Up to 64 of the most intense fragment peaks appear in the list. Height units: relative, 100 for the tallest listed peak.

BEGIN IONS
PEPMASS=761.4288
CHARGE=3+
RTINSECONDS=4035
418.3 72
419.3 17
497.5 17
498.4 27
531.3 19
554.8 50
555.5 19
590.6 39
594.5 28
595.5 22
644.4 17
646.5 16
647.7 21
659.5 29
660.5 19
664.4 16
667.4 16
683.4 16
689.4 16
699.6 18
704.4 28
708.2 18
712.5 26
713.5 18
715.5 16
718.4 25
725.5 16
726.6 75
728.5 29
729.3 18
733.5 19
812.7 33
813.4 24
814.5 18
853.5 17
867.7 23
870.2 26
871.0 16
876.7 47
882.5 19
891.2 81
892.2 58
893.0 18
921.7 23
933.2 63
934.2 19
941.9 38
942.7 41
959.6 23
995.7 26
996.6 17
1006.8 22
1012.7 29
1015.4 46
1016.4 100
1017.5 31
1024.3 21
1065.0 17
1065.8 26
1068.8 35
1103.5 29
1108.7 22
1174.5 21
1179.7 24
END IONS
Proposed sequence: IQGAVLAASALLASGDNAGAISLAK, probable, 90%
Formula: C99H172N28O33
Mass error: +0.2 ppm
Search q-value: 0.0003
Organism: Trypanosoma cruzi
Observed mass: 2281.265 Da
Peak labels: 418.3: y4; 419.3: y4 iso1; 531.3: y5; 554.8: b12^2; 590.6: b13^2; 644.4: y14^2; 659.5: y7; 812.7: b18^2; 876.7: b20^2; 882.5: b10; 933.2: b21^2; 959.6: y10; 995.7: b11; 996.6: b11 iso1; 1016.4: y11; 1017.5: y11 iso1; 1068.8: b24^2; 1103.5: y12; 1108.7: b12; 1174.5: y13; 1179.7: b13

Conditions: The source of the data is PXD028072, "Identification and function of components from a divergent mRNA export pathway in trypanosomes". This sample is of Trypanosoma cruzi Dm28c origin. Experimental condition: strain: Dm28c; genotype: wild type. Digestion enzyme: trypsin. Instrument: LTQ Orbitrap XL ETD. Fragments were measured at unit resolution, so match them within 0.5 m/z.